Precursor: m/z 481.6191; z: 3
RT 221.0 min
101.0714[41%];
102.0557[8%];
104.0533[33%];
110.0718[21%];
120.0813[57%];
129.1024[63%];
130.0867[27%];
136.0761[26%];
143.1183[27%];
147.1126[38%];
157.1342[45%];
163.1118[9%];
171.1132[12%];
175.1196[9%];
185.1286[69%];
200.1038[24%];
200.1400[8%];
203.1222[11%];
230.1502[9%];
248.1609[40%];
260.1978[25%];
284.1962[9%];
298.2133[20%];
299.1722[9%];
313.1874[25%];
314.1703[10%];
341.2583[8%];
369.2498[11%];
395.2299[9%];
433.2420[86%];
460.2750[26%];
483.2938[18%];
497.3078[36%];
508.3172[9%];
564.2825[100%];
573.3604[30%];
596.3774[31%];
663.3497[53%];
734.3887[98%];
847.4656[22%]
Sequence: LALAQVLAVMGQTK - 99%
Chemical formula: C64H115N17O18S
Calculated monoisotopic mass: 1441.8327 Da
Error: +1.9 ppm
Share of listed intensity explained: 76%
Bond coverage: 11 of 13
Organism: Homo sapiens
Precursor neutral mass: 1441.835 Da
Peak identities:
101.0714	imm. Q
104.0533	imm. M
129.1024	y1-H2O
130.0867	y1-NH3
143.1183	AV-CO internal
147.1126	y1
157.1342	a2
171.1132	AV internal
185.1286	b2
200.1038	AQ internal
230.1502	y2-H2O
248.1609	y2
284.1962	VLA internal
298.2133	b3
299.1722	AQV internal
313.1874	LAQ internal
369.2498	b4
433.2420	y4
497.3078	b5
564.2825	y5
596.3774	b6
663.3497	y6
734.3887	y7
847.4656	y8

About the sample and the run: Sample source (organism): Homo sapiens. Sample conditions: material: cell line; strain: OVCAR3. The digest was prepared with trypsin. Fragmentation = HCD.